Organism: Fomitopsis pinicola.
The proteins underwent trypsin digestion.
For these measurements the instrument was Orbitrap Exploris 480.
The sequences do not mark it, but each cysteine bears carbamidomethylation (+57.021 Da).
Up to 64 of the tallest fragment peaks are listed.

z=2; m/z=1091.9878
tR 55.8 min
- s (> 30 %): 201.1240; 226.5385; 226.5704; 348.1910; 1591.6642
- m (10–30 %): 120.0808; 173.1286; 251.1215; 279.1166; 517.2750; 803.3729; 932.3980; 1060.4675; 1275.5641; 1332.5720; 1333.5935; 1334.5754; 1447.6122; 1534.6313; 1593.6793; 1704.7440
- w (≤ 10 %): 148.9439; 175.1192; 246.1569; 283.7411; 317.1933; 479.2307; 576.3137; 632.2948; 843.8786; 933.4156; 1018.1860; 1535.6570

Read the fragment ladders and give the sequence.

Converting the precursor at m/z 1091.9878 (2+) to neutral mass gives 2181.961 Da.

y-ion ladder, read starting at the C-terminus, from H2O plus a proton (19.018):
y1 175.1192: +156.1014 = R
y2 246.1569: +71.0377 = A
y3 317.1933: +71.0364 = A
y5 517.2750: +200.0817 = a gap that could be A + E
y6 632.2948: +115.0198 = D
y8 803.3729: +171.0781 = a gap that could be G + N
y9 932.3980: +129.0251 = E
y10 1060.4675: +128.0695 = Q
y12 1275.5641: +215.0966 = a gap that could be N + T, or Q + S
y13 1332.5720: +57.0079 = G
y14 1447.6122: +115.0402 = D
y15 1534.6313: +87.0191 = S
y16 1591.6642: +57.0329 = G
y17 1704.7440: +113.0798 = L/I
Taking the last y ion from MH+ leaves 478.22 = unidentified residues

b ions: N-terminus first, starting mass one proton (1.007):
b2 201.1240: +200.1167 = a gap that could be L/I + S, or T + V
b3 348.1910: +147.0670 = F
b4 479.2307: +131.0397 = M

What the steps support is {200.1167}FMLGSDG{215.0966}QE{171.0781}D{200.0817}AAR; they leave the rest open. L stands for leucine or isoleucine, which have the same mass.

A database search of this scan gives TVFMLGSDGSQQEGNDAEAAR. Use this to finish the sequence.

TV accounts for the 200.1167 gap (calc. 200.116).
SQ accounts for the 215.0966 gap (calc. 215.091).
GN accounts for the 171.0781 gap (calc. 171.064).
AE accounts for the 200.0817 gap (calc. 200.080).
Total: 2181.960 Da calculated, 2181.961 Da from the precursor.

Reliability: 0.99
Peak labels: 120.0808 = imm(F), 173.1286 = a2, 175.1192 = y1, 201.1240 = b2, 246.1569 = y2, 251.1215 = int(FM-CO), 279.1166 = int(FM), 317.1933 = y3, 348.1910 = b3, 479.2307 = b4, 517.2750 = y5, 632.2948 = y6, 803.3729 = y8, 843.8786 = y17-H2O^2, 932.3980 = y9, 1060.4675 = y10, 1275.5641 = y12, 1332.5720 = y13, 1447.6122 = y14, 1534.6313 = y15, 1591.6642 = y16, 1704.7440 = y17